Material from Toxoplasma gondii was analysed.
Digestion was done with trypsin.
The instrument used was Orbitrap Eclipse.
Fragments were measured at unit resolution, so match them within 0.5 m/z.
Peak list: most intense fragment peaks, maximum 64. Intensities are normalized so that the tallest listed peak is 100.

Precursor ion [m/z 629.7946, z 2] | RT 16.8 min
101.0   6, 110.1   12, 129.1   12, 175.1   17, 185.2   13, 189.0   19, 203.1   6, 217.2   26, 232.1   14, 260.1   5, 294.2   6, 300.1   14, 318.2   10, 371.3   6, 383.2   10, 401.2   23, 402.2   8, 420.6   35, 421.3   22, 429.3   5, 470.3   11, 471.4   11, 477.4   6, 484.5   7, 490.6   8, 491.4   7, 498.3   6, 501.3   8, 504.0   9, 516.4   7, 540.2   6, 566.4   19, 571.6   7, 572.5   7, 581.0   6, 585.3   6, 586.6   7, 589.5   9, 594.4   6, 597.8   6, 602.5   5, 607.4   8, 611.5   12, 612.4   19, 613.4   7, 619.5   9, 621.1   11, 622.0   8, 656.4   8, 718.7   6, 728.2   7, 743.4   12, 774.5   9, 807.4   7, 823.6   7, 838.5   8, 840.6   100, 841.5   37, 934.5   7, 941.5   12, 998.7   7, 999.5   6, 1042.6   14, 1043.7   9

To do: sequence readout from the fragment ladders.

Since the precursor at m/z 629.7946 has charge 2+, its neutral mass is 1257.575 Da.

From the C-terminus, the y series, with water plus one proton (19.018) as its origin:
y1 175.1: +156.1 = R
y3 383.2: +208.1 = maybe A + H; order not shown
y4 470.3: +87.1 = S
y5 656.4: +186.1 = W
y6 743.4: +87.0 = S
y7 840.6: +97.2 = P
y8 941.5: +100.9 = T
y9 1042.6: +101.1 = T
Subtract the last y ion from the whole peptide (MH+): 216.0 = maybe D + T, or E + S; order not shown

b series, read from the N-terminus, starting from a proton (1.007):
b2 217.2: +216.2 = maybe D + T, or E + S; order not shown
b3 318.2: +101.0 = T
b5 516.4: +198.2 = maybe P + T, or V + V; order not shown

What the steps support is [216.2 Da]TTPSWS[208.1 Da]R; they leave the rest open.

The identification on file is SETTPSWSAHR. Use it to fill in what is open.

216.2 Da is SE, whose residues add up to 216.075.
208.1 Da is AH, whose residues add up to 208.096.
The peptide's calculated mass is 1257.574 Da.

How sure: confident
Peak assignments: 840.6: y(7), 841.5: y(7) isotope, 420.6: y(7)++, 217.2: b(2), 401.2: b(4)-H2O, 189.0: a(2), 175.1: y(1), 300.1: b(3)-H2O, 1042.6: y(9), 941.5: y(8), 743.4: y(6), 110.1: imm. H, 471.4: y(8)++, 621.1: parent-H2O++, 470.3: y(4), 383.2: y(3), 318.2: b(3), 1043.7: y(9) isotope, 656.4: y(5), 516.4: b(5), 498.3: b(5)-H2O, 585.3: b(6)-H2O, 294.2: y(2)-H2O